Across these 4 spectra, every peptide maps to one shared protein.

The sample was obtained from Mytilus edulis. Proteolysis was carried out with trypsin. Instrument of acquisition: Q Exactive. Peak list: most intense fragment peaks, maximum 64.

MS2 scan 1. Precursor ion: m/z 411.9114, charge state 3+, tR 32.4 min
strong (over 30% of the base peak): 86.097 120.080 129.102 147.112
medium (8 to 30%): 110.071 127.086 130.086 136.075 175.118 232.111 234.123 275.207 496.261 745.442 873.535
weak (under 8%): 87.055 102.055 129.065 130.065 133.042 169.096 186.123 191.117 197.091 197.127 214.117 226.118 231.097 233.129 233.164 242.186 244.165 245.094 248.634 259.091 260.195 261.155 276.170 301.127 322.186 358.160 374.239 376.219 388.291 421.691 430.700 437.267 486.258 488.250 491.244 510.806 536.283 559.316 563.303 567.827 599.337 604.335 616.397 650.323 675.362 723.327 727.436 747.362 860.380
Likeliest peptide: VNFKEEVIKK
ID confidence: 0.99
Assignments:
147.112	y1
275.207	y2
388.291	y3
616.397	y5
745.442	y6
873.535	y7
437.267	y7++
510.806	y8++
567.827	y9++
214.117	b2
747.362	b6
129.102	y1-H2O
130.086	y1-NH3
727.436	y6-H2O
559.316	y9-NH3++
197.091	b2-NH3
186.123	a2
231.097	internal-EE-CO
242.186	internal-IK
259.091	internal-EE
276.170	internal-FK
358.160	internal-EEV
86.097	immonium L/I
87.055	immonium N
102.055	immonium E
120.080	immonium F

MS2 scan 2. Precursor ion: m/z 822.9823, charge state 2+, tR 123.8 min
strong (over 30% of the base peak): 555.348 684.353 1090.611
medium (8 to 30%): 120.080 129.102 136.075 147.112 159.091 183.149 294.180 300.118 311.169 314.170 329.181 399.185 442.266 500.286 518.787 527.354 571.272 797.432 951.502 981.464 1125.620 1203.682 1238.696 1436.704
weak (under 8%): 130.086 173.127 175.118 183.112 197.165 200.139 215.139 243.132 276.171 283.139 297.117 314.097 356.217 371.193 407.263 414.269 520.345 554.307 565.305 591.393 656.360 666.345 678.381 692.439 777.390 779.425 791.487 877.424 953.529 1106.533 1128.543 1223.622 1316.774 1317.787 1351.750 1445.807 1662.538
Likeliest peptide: KAELLPSDVTALIFK
ID confidence: 0.99
Assignments:
147.112	y1
294.180	y2
407.263	y3
520.345	y4
591.393	y5
692.439	y6
791.487	y7
1090.611	y10
1203.682	y11
1316.774	y12
1445.807	y13
200.139	b2
329.181	b3
442.266	b4
555.348	b5
953.529	b9
1125.620	b11
1238.696	b12
129.102	y1-H2O
130.086	y1-NH3
276.171	y2-H2O
183.112	b2-NH3
311.169	b3-H2O
518.787	b10-H2O++
554.307	b11-H2O++
414.269	a4
527.354	a5
215.139	internal-EL-CO
243.132	internal-EL
300.118	internal-PSD
314.170	internal-AEL
356.217	internal-ELL
399.185	internal-PSDV
571.272	internal-PSDVTA
120.080	immonium F
1317.787	y12 isotope

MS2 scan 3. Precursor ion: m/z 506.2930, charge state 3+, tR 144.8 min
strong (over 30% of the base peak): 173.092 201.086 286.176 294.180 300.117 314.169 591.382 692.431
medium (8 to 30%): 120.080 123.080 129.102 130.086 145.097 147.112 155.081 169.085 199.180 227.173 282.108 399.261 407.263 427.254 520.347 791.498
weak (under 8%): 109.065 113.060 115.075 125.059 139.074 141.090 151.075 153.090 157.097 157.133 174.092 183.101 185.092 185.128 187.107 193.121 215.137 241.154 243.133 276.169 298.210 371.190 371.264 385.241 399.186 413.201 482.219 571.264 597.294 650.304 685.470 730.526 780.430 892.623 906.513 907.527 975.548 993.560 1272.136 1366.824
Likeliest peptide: AELLPSDVTALIFK
ID confidence: 0.99
Assignments:
147.112	y1
294.180	y2
407.263	y3
520.347	y4
591.382	y5
692.431	y6
791.498	y7
993.560	y9
201.086	b2
314.169	b3
427.254	b4
129.102	y1-H2O
130.086	y1-NH3
276.169	y2-H2O
975.548	y9-H2O
173.092	a2
286.176	a3
399.261	a4
157.097	internal-PS-CO
157.133	internal-AL-CO
185.092	internal-PS
185.128	internal-AL
199.180	internal-LL-CO
215.137	internal-EL-CO
227.173	internal-LL
243.133	internal-EL
282.108	internal-PSD-H2O
298.210	internal-ALI
300.117	internal-PSD
385.241	internal-VTAL
399.186	internal-PSDV
413.201	internal-LPSD
120.080	immonium F
174.092	a2 isotope

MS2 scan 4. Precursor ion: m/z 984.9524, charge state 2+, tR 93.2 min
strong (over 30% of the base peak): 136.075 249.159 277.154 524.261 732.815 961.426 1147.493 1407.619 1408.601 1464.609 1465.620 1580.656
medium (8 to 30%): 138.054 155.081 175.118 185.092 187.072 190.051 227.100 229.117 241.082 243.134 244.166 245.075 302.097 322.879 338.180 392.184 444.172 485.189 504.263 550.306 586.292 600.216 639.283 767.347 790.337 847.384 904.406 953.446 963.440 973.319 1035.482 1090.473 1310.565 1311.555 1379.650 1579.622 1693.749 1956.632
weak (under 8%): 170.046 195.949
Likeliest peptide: LYLDGPYGEGHQDWYR
ID confidence: 0.99
Assignments:
175.118	y1
338.180	y2
524.261	y3
639.283	y4
767.347	y5
904.406	y6
961.426	y7
1090.473	y8
1147.493	y9
1310.565	y10
1407.619	y11
1464.609	y12
732.815	y12++
790.337	y13++
277.154	b2
249.159	a2
155.081	internal-GP
187.072	internal-GE
229.117	internal-LD
392.184	internal-YLD
136.075	immonium Y
1465.620	y12 isotope

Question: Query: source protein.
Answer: DUOX (MEDL_49121, A0A8S3TS27).

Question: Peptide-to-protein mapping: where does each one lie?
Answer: VNFKEEVIKK (269-278), KAELLPSDVTALIFK (779-793), AELLPSDVTALIFK (780-793), LYLDGPYGEGHQDWYR (864-879).

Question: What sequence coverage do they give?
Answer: Coverage: 41 of 1052 residues, 4%.